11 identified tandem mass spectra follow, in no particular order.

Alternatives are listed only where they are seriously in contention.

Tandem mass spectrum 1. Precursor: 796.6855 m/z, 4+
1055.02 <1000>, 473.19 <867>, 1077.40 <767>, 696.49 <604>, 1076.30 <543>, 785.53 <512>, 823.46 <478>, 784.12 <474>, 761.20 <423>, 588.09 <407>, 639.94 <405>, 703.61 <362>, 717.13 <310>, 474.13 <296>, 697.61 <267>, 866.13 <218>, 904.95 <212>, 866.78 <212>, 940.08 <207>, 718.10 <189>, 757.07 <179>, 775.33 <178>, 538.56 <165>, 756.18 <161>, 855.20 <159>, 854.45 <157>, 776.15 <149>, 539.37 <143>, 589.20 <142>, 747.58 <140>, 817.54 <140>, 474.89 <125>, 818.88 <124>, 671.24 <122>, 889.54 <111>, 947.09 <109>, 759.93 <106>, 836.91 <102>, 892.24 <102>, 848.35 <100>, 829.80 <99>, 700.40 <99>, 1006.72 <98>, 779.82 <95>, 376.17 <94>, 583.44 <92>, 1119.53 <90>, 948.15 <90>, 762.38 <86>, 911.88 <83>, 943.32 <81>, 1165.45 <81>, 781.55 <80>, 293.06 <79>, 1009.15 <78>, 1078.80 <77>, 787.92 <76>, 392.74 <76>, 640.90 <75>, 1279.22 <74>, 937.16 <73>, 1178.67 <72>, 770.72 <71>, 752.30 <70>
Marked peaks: {"1055.02": "y17^2", "473.19": "y2", "1076.30": "b8", "784.12": "b6", "588.09": "y3", "717.13": "y4", "474.13": "y2 13C", "718.10": "y4 13C", "756.18": "b12^2 or a6", "589.20": "y3 13C", "671.24": "b5", "836.91": "y13^2", "376.17": "y1", "943.32": "y6", "392.74": "b6^2"}
Assignment: (tmt)-AEVAAIYEPPQIGTQNSLELLEDPK(tmt) (0.90)
Bonds covered: 9 of 24; Measured neutral mass: 3182.713 Da

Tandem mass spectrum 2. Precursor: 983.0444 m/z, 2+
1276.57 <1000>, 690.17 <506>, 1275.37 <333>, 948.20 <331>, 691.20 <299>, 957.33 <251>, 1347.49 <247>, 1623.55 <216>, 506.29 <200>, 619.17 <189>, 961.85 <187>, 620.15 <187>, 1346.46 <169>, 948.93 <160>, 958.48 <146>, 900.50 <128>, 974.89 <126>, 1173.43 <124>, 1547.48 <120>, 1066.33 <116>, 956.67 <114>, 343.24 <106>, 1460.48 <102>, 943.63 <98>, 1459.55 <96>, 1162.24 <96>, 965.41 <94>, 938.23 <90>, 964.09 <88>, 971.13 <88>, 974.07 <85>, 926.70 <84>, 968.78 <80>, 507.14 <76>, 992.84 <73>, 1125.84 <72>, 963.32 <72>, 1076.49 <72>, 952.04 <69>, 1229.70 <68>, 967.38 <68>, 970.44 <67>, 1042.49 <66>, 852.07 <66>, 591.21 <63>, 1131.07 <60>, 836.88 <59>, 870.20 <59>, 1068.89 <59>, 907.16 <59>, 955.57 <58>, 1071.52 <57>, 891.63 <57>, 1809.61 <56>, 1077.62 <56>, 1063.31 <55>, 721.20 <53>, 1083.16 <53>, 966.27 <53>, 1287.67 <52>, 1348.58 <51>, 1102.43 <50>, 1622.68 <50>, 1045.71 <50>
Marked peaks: {"690.17": "b4", "1275.37": "y11", "691.20": "b4 13C", "506.29": "b2", "619.17": "b3", "1346.46": "y12", "900.50": "b6", "343.24": "b1", "1460.48": "y13 13C", "1459.55": "y13", "964.09": "y8", "974.07": "precursor-H2O^2", "507.14": "b2 13C", "591.21": "a3", "721.20": "y13-H2O^2", "1102.43": "b8", "1622.68": "y14"}
Assignment: (tmt)-LYLAPLTTC(cam)GNLPFR (0.99)
Bonds covered: 7 of 14; Measured neutral mass: 1964.074 Da

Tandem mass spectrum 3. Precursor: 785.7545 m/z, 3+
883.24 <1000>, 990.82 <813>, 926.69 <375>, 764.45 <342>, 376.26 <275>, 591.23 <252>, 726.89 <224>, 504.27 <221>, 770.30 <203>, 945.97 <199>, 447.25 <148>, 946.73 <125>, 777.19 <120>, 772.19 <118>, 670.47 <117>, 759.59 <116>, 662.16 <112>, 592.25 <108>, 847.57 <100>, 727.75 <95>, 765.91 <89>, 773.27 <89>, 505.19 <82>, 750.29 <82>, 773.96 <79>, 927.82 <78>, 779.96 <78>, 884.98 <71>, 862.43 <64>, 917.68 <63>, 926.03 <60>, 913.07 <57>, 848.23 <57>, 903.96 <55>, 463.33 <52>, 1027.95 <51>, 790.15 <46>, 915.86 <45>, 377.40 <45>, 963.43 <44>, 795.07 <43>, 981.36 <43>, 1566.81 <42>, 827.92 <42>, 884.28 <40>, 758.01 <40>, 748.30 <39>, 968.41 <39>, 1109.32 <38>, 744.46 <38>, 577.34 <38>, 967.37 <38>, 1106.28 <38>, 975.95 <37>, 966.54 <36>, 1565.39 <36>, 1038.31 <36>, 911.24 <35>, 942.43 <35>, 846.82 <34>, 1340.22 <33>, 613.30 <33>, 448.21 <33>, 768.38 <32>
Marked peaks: {"883.24": "b13^2", "990.82": "b16^2", "926.69": "b14^2", "376.26": "y1", "591.23": "y4", "726.89": "b10^2", "504.27": "y3", "945.97": "b15-H2O^2", "447.25": "y2", "670.47": "b9^2", "592.25": "y4 13C", "847.57": "b12^2", "505.19": "y3 13C", "750.29": "y12-NH3^2 or y12-H2O^2", "377.40": "y1 13C", "967.37": "b6", "448.21": "y2 13C"}
Assignment: (tmt)-YFNANQWADILQASGAK(tmt) (0.99)
Bonds covered: 8 of 16; Measured neutral mass: 2354.242 Da

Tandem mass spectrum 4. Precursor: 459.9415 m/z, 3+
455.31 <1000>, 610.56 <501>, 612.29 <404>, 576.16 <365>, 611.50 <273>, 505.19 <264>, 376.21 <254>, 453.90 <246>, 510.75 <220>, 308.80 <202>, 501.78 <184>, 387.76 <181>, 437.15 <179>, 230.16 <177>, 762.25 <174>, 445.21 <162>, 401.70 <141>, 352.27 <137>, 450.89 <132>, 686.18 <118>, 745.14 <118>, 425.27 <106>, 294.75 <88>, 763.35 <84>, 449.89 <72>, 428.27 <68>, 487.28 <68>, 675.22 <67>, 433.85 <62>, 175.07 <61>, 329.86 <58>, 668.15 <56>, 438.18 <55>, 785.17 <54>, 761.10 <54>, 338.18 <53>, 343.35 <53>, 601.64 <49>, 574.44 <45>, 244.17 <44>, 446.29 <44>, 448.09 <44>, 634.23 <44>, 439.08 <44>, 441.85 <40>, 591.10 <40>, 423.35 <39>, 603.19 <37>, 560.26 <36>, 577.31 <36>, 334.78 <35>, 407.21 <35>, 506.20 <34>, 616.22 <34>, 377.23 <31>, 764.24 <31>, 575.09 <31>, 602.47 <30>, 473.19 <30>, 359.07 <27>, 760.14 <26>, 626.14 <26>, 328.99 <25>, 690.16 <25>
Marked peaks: {"576.16": "y3", "505.19": "y2", "376.21": "y1", "453.90": "precursor-H2O^3", "308.80": "b3^2", "501.78": "b7^2", "437.15": "b6^2 or y6-H2O^2", "762.25": "y5", "401.70": "b5^2", "352.27": "b4^2", "763.35": "y5 13C", "675.22": "y4", "338.18": "y4^2", "577.31": "y3 13C", "506.20": "y2 13C", "616.22": "b3", "377.23": "y1 13C"}
Assignment: (tmt)-RTESVAEK(tmt) (0.99)
Bonds covered: 5 of 7; Measured neutral mass: 1376.803 Da

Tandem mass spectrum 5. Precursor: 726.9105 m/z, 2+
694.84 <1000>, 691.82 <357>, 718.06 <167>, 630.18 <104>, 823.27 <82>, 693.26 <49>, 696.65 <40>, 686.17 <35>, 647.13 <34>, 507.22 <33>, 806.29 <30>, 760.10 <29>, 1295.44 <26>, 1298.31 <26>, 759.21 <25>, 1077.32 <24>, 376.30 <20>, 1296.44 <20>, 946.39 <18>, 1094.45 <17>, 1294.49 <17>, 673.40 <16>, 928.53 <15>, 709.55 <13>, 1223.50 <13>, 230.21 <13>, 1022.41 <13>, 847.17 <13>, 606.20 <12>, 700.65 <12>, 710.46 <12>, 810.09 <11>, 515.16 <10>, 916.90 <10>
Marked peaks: {"718.06": "precursor-H2O^2", "630.18": "b4-NH3", "693.26": "y4", "647.13": "b4", "507.22": "y2", "806.29": "y5", "760.10": "b5", "1077.32": "b8", "946.39": "b7", "606.20": "y3"}
Assignment: (tmt)-NSSELSVMK(tmt) (0.99)
Bonds covered: 5 of 8; Measured neutral mass: 1451.806 Da

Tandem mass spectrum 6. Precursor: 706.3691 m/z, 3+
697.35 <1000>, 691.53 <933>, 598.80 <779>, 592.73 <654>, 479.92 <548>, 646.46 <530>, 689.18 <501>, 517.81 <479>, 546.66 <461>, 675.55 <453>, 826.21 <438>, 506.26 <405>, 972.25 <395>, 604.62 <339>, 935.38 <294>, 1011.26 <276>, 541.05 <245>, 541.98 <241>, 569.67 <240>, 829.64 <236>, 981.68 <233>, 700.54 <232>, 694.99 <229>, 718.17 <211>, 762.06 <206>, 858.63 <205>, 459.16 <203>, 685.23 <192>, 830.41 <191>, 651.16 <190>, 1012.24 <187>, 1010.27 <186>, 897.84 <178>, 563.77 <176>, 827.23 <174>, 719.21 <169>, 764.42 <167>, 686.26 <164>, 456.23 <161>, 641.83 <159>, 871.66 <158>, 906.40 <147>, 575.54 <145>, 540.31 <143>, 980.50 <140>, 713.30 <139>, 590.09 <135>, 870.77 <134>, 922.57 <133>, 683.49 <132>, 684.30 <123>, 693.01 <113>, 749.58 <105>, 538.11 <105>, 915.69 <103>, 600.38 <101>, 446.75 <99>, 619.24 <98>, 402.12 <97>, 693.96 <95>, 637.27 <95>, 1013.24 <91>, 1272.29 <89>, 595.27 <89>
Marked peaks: {"691.53": "b11-H2O^2", "646.46": "y11^2", "517.81": "b8-H2O^2", "826.21": "b6", "972.25": "b16^2", "718.17": "y6", "858.63": "b14^2", "459.16": "y4", "651.16": "b10^2", "827.23": "b6 13C", "764.42": "b12^2", "713.30": "b5", "915.69": "b15^2", "600.38": "b9^2", "402.12": "y3 or a2"}
Assignment: (tmt)-EAPDALPEFTVQMGNLR (0.90)
Bonds covered: 10 of 16; Measured neutral mass: 2116.085 Da

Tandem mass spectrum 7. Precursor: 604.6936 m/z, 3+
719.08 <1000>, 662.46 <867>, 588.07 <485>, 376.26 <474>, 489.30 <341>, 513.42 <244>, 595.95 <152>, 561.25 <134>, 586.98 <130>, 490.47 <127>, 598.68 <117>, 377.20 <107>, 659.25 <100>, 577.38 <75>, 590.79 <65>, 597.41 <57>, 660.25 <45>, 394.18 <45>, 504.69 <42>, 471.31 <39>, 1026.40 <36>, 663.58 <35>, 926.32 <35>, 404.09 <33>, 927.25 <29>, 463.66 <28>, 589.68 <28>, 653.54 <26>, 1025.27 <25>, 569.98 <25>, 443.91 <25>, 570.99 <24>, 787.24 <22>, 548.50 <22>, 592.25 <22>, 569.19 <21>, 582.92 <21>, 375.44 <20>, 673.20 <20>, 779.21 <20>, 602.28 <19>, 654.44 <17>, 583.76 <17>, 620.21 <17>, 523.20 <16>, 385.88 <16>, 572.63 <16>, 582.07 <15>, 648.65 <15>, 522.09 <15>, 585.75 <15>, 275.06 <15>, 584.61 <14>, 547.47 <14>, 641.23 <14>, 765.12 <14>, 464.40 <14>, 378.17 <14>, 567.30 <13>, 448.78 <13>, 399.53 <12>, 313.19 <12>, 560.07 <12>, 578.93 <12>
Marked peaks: {"719.08": "b11^2", "662.46": "b10^2", "376.26": "y1", "489.30": "y2", "513.42": "b7^2", "490.47": "y2 13C", "598.68": "precursor-H2O^3", "377.20": "y1 13C", "659.25": "y4", "577.38": "b8^2", "660.25": "y4 13C", "394.18": "y5^2", "471.31": "y2-H2O", "926.32": "b6", "463.66": "b6^2", "1025.27": "b7", "443.91": "y6^2", "787.24": "y5"}
Assignment: (tmt)-YESGLFVQGLLK(tmt) (0.99)
Bonds covered: 5 of 11; Measured neutral mass: 1811.059 Da

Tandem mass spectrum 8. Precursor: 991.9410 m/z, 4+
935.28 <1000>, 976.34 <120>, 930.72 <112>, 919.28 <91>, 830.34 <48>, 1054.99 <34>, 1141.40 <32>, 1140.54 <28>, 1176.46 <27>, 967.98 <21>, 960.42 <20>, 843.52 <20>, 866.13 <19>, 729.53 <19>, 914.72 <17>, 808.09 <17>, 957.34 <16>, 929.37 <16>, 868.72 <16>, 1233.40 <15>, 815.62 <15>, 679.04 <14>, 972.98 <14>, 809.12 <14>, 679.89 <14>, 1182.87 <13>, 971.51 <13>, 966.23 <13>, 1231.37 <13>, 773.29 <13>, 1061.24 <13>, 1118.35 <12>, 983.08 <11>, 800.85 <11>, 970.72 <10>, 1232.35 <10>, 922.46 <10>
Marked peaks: {"830.34": "y20^3", "1054.99": "y16^2", "1176.46": "y19^2"}
Assignment: (ac)-ADPRQEFDTMEDHAGDYTLLQDQEGDM(ox)DHGLK(tmt) (0.90)
Bonds covered: 3 of 31; Measured neutral mass: 3963.735 Da

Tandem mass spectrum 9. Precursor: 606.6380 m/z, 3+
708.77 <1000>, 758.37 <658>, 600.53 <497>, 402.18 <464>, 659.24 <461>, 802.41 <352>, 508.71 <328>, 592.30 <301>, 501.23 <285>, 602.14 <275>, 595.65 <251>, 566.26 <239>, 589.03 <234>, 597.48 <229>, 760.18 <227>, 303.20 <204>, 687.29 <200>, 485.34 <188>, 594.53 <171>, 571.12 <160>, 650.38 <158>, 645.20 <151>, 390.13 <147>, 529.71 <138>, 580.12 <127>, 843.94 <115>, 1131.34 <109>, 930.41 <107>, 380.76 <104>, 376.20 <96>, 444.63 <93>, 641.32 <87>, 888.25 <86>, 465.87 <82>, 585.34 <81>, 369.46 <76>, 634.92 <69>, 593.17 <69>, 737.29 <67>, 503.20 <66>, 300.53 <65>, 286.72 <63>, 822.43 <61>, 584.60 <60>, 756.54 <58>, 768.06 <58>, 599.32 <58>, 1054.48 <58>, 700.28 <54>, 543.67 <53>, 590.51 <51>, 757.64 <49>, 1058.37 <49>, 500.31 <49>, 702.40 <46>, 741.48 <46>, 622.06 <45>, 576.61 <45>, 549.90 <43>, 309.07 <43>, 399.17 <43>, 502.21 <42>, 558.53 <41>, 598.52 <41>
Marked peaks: {"708.77": "b9^2", "758.37": "b10^2", "600.53": "precursor-H2O^3", "402.18": "y3", "659.24": "b8^2", "802.41": "y6", "508.71": "b6^2", "501.23": "y4", "566.26": "b7^2", "760.18": "b4", "303.20": "y2", "687.29": "y5", "650.38": "b8-H2O^2", "390.13": "b1", "529.71": "y8^2", "1131.34": "b7", "930.41": "y7", "380.76": "b4^2", "888.25": "b5", "465.87": "y7^2", "822.43": "b11^2", "1058.37": "y8", "502.21": "y4 13C"}
Assignment: (tmt)-C(cam)PLC(cam)QQDWVVQR (0.99)
Bonds covered: 9 of 11; Measured neutral mass: 1816.892 Da

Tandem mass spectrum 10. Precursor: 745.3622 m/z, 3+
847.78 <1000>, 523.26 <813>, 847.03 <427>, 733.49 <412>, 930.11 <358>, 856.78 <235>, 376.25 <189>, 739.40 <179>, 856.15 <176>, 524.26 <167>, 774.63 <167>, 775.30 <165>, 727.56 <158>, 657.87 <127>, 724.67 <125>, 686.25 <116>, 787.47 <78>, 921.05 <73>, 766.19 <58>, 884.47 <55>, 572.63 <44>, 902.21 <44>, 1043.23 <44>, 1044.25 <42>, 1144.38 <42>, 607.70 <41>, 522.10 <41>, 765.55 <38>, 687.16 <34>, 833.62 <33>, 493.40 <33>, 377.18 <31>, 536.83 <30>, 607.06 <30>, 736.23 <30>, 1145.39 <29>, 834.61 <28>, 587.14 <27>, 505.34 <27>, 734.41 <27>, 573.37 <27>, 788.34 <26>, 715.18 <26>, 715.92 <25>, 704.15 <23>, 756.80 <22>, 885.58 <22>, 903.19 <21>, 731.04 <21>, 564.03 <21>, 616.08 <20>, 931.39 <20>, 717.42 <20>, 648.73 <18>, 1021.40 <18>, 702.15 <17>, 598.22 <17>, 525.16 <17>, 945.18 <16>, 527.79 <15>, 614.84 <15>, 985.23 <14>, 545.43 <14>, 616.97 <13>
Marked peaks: {"523.26": "y2", "930.11": "b13^2", "856.78": "b12^2", "376.25": "y1", "739.40": "precursor-H2O^3", "524.26": "y2 13C", "774.63": "b11^2", "657.87": "b9-H2O^2", "724.67": "b10^2", "686.25": "y3", "787.47": "y4", "572.63": "b7^2", "1043.23": "b6", "1144.38": "b7", "687.16": "y3 13C", "377.18": "y1 13C", "1145.39": "b7 13C", "788.34": "y4 13C"}
Assignment: (tmt)-C(cam)YFEDVTSTDTYFK(tmt) (0.99)
Bonds covered: 6 of 13; Measured neutral mass: 2233.065 Da

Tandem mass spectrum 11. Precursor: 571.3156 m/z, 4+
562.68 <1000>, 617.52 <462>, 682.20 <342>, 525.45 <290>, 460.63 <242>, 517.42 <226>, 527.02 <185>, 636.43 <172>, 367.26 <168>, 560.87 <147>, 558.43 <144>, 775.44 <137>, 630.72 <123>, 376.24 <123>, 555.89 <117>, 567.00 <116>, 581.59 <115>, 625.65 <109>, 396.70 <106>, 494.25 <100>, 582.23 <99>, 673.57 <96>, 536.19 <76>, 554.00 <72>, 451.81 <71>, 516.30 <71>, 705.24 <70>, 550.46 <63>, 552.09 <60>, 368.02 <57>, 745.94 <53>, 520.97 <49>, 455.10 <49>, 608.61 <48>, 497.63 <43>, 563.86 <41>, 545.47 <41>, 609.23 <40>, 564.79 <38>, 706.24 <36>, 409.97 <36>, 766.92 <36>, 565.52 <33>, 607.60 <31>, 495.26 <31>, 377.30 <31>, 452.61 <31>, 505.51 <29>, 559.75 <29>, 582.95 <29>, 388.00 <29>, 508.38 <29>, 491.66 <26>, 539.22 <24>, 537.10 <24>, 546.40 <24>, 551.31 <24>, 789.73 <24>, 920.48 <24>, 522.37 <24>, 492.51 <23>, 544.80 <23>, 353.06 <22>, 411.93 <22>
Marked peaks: {"617.52": "y6^2", "682.20": "y7^2 or b10^2", "525.45": "b7^2", "460.63": "b6^2 or y3^2", "517.42": "y4^2", "527.02": "y9^3", "367.26": "y2^2", "560.87": "b8^2", "775.44": "b11^2 or b5-NH3", "376.24": "y1", "567.00": "precursor-H2O^4", "625.65": "b9^2", "494.25": "b2", "705.24": "b4", "745.94": "y8^2", "706.24": "b4 13C", "495.26": "b2 13C", "377.30": "y1 13C", "920.48": "b6"}
Assignment: (tmt)-TYPNSQEAENWK(tmt)K(tmt) (0.99)
Bonds covered: 9 of 12; Measured neutral mass: 2281.233 Da

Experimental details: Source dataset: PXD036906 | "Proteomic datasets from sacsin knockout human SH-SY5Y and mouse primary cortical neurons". organism=Mus musculus. Proteins were subjected to digestion with trypsin. Precursors were fragmented using CID. Low-resolution MS/MS; allow 0.5 m/z on fragment masses.